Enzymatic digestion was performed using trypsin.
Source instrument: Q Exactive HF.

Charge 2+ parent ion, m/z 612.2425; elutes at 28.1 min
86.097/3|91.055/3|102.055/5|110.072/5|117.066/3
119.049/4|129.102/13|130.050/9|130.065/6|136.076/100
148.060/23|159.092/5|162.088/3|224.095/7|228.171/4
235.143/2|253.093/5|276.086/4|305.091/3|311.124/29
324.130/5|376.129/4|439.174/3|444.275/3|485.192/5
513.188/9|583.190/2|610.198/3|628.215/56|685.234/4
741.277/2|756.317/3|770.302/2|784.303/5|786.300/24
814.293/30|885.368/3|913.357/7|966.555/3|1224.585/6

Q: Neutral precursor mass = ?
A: In daltons, 1222.470, from (m/z − 1.00728) × 2.

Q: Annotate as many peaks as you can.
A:
102.06	E immonium
110.07	H immonium
117.07	a(1)
130.05	y(1)-H2O
136.08	Y immonium
148.06	y(1)
159.09	W immonium
253.09	internal HD
305.09	b(2)
311.12	y(2)
324.13	internal AHD
376.13	b(3)
439.17	internal HDW
485.19	a(4)
513.19	b(4)
610.20	b(5)-H2O
628.22	b(5)
786.30	a(6)
814.29	b(6)
885.37	a(7)
913.36	b(7)

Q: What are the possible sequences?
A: (cam)-SC(cam)AHDWVYE
Conf.: 0.90

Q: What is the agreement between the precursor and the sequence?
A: From the calculated m/z, 612.2429, an error of -0.7 ppm follows.